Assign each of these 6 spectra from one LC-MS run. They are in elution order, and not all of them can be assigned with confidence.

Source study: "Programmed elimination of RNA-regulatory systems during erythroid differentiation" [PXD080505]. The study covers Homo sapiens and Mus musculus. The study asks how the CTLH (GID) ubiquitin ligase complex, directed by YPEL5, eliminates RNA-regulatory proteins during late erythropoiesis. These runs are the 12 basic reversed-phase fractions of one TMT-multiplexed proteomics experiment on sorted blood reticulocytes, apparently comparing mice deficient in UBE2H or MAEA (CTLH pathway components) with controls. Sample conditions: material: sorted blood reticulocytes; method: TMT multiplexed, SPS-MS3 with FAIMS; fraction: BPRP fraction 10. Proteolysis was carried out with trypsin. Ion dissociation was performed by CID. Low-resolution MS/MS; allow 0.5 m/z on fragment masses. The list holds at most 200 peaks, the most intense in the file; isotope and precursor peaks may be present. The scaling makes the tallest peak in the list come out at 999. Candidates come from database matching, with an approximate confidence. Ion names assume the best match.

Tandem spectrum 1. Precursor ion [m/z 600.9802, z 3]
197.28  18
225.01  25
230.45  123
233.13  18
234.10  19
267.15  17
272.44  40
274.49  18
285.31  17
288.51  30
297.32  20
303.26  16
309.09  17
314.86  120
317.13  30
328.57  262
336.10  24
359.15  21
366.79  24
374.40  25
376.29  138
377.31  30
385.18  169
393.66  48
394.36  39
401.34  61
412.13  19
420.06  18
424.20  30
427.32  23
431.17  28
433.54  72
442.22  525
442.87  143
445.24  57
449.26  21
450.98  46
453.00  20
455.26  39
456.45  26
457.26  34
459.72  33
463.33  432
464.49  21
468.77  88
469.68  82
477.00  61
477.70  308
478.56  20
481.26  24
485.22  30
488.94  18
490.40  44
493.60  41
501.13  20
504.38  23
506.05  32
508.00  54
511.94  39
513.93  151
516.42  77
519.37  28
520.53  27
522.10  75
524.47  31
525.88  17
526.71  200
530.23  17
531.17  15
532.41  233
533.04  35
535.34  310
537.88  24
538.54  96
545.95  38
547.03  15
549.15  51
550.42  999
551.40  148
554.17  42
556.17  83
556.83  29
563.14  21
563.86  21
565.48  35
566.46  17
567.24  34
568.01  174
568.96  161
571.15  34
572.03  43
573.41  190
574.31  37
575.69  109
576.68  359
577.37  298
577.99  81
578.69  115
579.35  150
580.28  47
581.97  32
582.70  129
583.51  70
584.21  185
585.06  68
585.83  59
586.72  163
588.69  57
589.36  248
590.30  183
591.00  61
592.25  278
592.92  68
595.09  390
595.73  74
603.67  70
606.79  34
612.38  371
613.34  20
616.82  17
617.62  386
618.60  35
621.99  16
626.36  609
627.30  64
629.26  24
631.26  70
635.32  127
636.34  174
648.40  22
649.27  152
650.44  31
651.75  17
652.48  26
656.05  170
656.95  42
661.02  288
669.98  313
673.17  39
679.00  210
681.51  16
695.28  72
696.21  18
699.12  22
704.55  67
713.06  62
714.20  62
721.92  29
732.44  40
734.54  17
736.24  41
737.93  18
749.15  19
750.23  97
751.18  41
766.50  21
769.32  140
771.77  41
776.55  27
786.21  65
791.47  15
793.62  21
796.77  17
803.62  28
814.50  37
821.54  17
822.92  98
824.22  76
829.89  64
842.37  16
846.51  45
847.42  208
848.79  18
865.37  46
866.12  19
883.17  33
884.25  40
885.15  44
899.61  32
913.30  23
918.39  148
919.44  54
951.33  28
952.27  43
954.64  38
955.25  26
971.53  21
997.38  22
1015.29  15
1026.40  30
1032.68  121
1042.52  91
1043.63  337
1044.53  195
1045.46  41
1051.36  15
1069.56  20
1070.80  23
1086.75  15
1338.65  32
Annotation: 550.42 is y3, 626.36 is b9(2+), 442.22 is b5(2+), 463.33 is y2, 595.09 is parent-H2O(3+), 576.68 is b8(2+), 669.98 is b10(2+), 535.34 is b7(2+), 477.70 is b6(2+), 661.02 is b10-H2O(2+), 532.41 is y3-H2O, 847.42 is y6, 573.41 is y9(2+), 568.01 is b8-H2O(2+), 385.18 is b4(2+), 649.27 is y4, 918.39 is y7, 551.40 is y3 M+1, 769.32 is b4, 376.29 is y1, 1032.68 is y8, 468.77 is b6-H2O(2+), 919.44 is y7 M+1, 732.44 is y5, 1338.65 is b10, 650.44 is y4 M+1, 377.31 is y1 M+1, 519.37 is b2, 464.49 is y2 M+1
Possible sequences: {"(tmt)-EC(cam)HLNADT(-h2o)VSSK(tmt)": 0.70, "(tmt)-EC(cam)HLNAD(-h2o)TVSSK(tmt)": 0.20}
Localization is not certain.

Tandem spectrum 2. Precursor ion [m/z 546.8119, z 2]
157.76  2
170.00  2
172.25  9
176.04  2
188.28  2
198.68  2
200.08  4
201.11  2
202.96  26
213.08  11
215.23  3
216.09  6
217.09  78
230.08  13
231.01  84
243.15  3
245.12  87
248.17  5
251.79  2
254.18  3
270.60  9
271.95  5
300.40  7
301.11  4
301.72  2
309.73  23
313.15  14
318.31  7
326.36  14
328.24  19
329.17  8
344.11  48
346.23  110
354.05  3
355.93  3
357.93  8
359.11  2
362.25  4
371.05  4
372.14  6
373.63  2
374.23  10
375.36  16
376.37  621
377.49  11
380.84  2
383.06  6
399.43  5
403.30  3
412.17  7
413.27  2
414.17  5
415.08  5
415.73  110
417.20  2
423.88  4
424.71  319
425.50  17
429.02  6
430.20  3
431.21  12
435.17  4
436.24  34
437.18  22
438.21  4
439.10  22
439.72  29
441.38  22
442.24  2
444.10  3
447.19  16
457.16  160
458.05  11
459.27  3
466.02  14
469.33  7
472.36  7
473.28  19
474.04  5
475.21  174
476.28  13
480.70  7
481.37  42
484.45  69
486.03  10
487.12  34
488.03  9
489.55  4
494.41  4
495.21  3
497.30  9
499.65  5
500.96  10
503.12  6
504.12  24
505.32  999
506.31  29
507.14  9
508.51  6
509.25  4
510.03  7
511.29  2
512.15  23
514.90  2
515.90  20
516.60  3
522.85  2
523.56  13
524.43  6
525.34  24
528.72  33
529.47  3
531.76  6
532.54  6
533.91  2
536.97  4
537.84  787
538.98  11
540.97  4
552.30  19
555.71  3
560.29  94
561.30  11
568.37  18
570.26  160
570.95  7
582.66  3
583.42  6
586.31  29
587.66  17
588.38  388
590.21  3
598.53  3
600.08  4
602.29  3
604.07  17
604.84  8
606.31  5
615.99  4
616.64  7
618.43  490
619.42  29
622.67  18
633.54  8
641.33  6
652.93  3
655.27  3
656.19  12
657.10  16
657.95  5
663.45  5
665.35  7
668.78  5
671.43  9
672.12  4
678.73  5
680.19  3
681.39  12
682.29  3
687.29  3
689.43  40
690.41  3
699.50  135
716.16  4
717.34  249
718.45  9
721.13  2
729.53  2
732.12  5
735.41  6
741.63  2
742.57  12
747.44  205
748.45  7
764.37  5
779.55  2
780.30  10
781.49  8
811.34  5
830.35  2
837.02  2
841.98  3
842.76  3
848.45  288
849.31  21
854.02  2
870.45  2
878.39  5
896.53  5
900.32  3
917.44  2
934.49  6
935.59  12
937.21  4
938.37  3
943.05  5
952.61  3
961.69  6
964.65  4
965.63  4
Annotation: 505.32 is y2, 537.84 is parent-H2O(2+), 376.37 is y1, 618.43 is y3, 588.38 is b5, 424.71 is y5(2+), 848.45 is y5, 717.34 is b6, 747.44 is y4, 475.21 is b4, 457.16 is b4-H2O, 570.26 is b5-H2O, 346.23 is b3, 415.73 is y5-H2O(2+), 560.29 is a5, 245.12 is b2, 217.09 is a2, 481.37 is y6(2+), 689.43 is a6, 619.42 is y3 M+1, 506.31 is y2 M+1, 849.31 is y5 M+1, 476.28 is b4 M+1, 458.05 is b4-H2O M+1, 377.49 is y1 M+1, 718.45 is b6 M+1, 748.45 is y4 M+1
Possible sequences: {"MLTELEK(tmt)": 0.99}
Residues whose order the peaks leave open: none

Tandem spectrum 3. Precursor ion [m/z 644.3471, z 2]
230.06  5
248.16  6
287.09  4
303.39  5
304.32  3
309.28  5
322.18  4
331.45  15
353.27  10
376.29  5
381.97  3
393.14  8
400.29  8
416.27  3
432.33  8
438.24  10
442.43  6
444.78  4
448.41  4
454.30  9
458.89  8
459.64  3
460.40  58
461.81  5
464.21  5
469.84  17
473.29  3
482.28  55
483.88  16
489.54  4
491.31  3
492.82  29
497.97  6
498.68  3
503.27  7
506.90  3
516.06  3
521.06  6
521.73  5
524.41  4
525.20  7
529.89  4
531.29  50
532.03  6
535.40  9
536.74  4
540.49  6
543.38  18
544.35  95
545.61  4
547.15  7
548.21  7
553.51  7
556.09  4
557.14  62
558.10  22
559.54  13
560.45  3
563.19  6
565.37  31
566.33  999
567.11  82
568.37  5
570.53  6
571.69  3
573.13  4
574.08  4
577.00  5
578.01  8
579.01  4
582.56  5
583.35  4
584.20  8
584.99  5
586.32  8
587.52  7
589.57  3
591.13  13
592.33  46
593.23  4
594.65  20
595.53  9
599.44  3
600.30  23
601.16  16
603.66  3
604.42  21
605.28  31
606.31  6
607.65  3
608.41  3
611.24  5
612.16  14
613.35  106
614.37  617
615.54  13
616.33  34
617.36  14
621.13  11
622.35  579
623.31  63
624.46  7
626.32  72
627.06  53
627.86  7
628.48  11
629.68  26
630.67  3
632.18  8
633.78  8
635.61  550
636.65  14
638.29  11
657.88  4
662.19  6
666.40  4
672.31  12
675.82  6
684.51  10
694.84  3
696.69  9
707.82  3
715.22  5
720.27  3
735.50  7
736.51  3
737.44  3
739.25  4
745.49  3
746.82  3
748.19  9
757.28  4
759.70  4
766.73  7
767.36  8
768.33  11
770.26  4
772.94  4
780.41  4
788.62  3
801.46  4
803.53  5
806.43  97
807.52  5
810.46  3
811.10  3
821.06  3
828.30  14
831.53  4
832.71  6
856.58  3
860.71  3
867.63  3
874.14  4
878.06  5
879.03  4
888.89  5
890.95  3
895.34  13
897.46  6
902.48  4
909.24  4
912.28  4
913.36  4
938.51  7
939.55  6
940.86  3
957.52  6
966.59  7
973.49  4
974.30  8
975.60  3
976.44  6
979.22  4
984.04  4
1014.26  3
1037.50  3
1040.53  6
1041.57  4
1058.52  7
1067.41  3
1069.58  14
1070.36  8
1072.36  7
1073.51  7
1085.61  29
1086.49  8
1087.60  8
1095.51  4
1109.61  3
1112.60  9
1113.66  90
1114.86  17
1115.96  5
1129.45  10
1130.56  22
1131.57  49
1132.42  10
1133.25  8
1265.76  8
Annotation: 622.35 is y5, 635.61 is parent-H2O(2+), 806.43 is y7, 1113.66 is b8, 623.31 is y5 M+1, 482.28 is b2, 605.28 is y5-NH3, 1085.61 is a8, 604.42 is y5-H2O, 1114.86 is b8 M+1, 606.31 is y5-NH3 M+1, 807.52 is y7 M+1
Possible sequences: {"(tmt)-TEALTQAFR with a sodium ion in place of a proton (+21.982 Da); the site is not settled": 0.90}

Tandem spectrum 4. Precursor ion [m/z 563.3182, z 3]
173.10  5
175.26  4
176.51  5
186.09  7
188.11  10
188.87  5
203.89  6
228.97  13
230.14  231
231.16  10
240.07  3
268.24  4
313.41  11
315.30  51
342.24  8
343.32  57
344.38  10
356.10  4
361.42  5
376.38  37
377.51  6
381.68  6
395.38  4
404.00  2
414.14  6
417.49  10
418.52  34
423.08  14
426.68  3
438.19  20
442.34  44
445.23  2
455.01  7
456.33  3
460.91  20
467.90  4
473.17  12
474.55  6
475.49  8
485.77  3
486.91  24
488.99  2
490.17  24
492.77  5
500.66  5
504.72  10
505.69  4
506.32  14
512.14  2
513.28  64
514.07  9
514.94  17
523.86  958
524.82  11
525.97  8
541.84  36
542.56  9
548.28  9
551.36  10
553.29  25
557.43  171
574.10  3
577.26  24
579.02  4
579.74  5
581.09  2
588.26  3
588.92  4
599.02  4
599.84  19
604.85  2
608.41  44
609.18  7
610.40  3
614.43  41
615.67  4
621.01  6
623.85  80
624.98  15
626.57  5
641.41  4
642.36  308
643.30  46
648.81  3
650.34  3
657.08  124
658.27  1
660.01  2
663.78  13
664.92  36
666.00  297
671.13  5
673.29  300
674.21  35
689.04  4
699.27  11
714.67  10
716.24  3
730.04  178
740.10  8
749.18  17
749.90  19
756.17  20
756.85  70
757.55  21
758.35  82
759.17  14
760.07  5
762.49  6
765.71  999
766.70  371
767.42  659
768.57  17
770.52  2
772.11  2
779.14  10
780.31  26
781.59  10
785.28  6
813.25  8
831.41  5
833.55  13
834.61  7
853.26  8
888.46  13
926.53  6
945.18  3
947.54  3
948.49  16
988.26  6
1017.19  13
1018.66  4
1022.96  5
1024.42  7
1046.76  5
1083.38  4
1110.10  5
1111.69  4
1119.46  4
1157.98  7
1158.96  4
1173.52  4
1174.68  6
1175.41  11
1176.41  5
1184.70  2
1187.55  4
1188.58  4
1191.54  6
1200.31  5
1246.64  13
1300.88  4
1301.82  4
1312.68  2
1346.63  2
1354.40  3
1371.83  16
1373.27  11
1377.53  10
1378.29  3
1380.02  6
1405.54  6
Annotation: no ion series assigned
Possible sequences: none found

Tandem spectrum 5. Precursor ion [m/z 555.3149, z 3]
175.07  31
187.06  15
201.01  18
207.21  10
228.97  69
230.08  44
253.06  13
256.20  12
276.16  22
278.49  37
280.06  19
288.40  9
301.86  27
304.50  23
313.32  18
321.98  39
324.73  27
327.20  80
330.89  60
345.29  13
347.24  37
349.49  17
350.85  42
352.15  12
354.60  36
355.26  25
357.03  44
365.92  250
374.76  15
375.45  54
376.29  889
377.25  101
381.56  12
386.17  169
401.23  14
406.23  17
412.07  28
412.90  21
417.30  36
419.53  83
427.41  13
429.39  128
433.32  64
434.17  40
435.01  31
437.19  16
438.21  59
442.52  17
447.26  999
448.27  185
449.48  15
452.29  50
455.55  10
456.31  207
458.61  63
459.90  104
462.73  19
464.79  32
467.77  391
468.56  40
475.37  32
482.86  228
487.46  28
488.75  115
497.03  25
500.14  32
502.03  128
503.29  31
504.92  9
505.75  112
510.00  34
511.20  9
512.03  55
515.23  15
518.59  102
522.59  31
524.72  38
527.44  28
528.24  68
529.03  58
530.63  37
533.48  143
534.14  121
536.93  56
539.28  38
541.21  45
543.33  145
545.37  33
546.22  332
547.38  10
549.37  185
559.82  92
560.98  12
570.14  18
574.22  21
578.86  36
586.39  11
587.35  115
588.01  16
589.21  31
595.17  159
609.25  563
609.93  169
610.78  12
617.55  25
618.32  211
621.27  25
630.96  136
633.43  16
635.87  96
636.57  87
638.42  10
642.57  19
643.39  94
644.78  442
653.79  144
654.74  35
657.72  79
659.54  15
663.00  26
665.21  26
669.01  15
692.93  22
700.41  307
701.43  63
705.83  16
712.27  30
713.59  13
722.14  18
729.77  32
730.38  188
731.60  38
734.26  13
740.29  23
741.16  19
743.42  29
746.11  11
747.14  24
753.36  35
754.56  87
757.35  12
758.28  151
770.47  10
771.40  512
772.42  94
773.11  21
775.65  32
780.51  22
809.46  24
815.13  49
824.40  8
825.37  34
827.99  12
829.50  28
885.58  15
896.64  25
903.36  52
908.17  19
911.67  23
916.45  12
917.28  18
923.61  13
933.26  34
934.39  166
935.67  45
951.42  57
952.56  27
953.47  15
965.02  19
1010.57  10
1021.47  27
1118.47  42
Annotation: 447.26 is y2, 376.29 is y1, 609.25 is b9(2+), 771.40 is b5, 644.78 is b10(2+), 467.77 is b6(2+), 546.22 is y3, 700.41 is b4, 365.92 is y5(2+), 482.86 is y7(2+), 730.38 is y5, 549.37 is parent-H2O(3+), 448.27 is y2 M+1, 386.17 is b5(2+), 934.39 is b6, 653.79 is y10(2+), 587.35 is b3, 377.25 is y1 M+1, 635.87 is b10-H2O(2+), 643.39 is y4, 772.42 is b5 M+1, 559.82 is b8(2+), 701.43 is b4 M+1, 1118.47 is b8, 539.28 is y8(2+), 1021.47 is b7, 547.38 is y3 M+1
Possible sequences: {"(tmt)-EVEIAYSD(-h2o)VAK(tmt)": 0.75, "(tmt)-EVEIAYS(-h2o)DVAK(tmt)": 0.15}
Localization is not certain.

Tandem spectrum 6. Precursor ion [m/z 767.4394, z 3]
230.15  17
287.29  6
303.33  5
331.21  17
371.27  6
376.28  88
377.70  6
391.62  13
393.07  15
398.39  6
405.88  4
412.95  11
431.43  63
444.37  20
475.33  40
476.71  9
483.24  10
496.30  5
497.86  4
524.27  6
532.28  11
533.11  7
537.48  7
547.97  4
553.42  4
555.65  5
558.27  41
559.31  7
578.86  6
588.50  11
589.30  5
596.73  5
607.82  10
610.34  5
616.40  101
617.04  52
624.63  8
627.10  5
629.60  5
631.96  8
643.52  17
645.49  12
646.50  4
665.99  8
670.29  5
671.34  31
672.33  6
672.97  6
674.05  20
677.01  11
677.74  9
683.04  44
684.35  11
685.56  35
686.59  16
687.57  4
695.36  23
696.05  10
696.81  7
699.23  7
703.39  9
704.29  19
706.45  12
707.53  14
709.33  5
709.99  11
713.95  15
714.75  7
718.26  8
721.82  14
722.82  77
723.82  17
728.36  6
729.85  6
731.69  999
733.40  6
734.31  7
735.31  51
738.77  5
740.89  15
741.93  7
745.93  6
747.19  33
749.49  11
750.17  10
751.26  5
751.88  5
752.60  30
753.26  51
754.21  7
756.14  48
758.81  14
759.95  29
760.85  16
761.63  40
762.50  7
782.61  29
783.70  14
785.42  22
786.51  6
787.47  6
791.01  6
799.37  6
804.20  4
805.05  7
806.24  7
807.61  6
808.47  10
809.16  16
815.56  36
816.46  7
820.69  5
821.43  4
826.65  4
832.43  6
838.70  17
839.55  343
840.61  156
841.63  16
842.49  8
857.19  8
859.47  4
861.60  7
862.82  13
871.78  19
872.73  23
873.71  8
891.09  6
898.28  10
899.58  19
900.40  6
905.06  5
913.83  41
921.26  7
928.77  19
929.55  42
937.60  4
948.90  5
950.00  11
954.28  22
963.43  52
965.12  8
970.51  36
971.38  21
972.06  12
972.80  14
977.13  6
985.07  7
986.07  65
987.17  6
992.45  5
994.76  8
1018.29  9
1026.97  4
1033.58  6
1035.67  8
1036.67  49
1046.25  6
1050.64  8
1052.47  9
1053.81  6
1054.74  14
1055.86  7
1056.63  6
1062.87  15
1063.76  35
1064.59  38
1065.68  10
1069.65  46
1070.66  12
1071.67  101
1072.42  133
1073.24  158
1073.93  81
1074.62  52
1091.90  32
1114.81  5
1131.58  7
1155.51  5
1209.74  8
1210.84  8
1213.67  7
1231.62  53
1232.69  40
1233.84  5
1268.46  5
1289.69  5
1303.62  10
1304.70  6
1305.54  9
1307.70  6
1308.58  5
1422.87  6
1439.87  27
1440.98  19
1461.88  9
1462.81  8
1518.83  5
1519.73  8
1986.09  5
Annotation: 731.69 is b12(2+), 839.55 is y6, 840.61 is y6 M+1, 616.40 is y10(2+), 376.28 is y1, 1231.62 is y10, 1069.65 is b8, 558.27 is b3, 761.63 is parent-H2O(3+), 1232.69 is y10 M+1, 475.33 is y2, 815.56 is y14(2+), 970.51 is b7, 685.56 is y4, 671.34 is b4, 759.95 is b13(2+), 782.61 is y5, 785.42 is b5, 971.38 is b7 M+1, 686.59 is y4 M+1, 783.70 is y5 M+1, 1070.66 is b8 M+1, 559.31 is b3 M+1, 672.33 is b4 M+1, 786.51 is b5 M+1
Possible sequences: {"(tmt)-TLNINGQVPTGDGPPLVK(tmt) + a sodium ion in place of a proton (+21.982 Da) (site open)": 0.90}